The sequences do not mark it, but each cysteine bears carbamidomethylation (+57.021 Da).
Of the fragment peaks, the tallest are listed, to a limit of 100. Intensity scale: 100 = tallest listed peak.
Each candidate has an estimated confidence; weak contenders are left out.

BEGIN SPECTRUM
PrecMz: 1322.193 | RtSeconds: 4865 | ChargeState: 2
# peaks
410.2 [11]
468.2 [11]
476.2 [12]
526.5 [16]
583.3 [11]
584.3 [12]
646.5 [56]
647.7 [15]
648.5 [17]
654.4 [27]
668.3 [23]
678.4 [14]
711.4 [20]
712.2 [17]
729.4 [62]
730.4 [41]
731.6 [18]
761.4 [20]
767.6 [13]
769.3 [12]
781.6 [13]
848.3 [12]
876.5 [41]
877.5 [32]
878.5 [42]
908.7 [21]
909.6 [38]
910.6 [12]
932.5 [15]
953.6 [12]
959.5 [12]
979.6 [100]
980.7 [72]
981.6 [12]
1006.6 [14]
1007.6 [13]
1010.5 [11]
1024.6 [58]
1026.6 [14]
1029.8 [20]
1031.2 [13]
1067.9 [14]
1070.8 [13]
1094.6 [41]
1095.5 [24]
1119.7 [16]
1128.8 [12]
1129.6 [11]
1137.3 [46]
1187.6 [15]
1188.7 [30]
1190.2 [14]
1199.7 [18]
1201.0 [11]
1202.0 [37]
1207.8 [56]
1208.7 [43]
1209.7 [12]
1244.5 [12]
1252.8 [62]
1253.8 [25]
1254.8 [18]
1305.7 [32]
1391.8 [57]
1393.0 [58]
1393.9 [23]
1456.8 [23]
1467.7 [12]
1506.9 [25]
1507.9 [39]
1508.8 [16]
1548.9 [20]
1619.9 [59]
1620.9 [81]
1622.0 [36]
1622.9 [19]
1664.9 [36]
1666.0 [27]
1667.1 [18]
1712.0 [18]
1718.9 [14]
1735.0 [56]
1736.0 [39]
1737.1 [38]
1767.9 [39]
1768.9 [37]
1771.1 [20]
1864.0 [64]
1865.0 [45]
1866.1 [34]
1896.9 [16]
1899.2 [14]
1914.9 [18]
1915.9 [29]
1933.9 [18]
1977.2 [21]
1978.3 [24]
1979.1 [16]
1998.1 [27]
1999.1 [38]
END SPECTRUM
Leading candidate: LEKPQAIEN[+0.9840]LDAIIDAFDAVMVAR
P(correct): 98%
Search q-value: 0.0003
Residues the ladder does not order: L1-K3, P4-A6, A12-I13, A19-V20, M21-V22, A23-R24
Interpreted peaks:
476.2,y4
646.5,y6
647.7,y6 M+1
761.4,y7
908.7,y8
909.6,b8
910.6,b8 M+1
932.5,y17^2
979.6,y9
980.7,y9 M+1
1006.6,b9-H2O
1024.6,b9
1094.6,y10
1095.5,y10 M+1
1119.7,b10-H2O
1137.3,y21^2
1199.7,b22^2
1207.8,y11
1208.7,y11 M+1
1252.8,b11
1253.8,b11 M+1
1305.7,b12-H2O
1391.8,y13
1393.0,y13 M+1
1506.9,y14
1619.9,y15
1664.9,b15
1666.0,b15 M+1
1718.9,b16-NH3
1735.0,y16
1864.0,y17
1865.0,y17 M+1
1977.2,y18
1978.3,y18 M+1
1998.1,b18
1999.1,b18 M+1

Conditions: The sample under study is from Cutibacterium granulosum DSM 20700. Proteolytic enzyme: trypsin. Which instrument and fragmentation? Orbitrap Fusion Lumos and CID. Fragment tolerance: 0.5 m/z.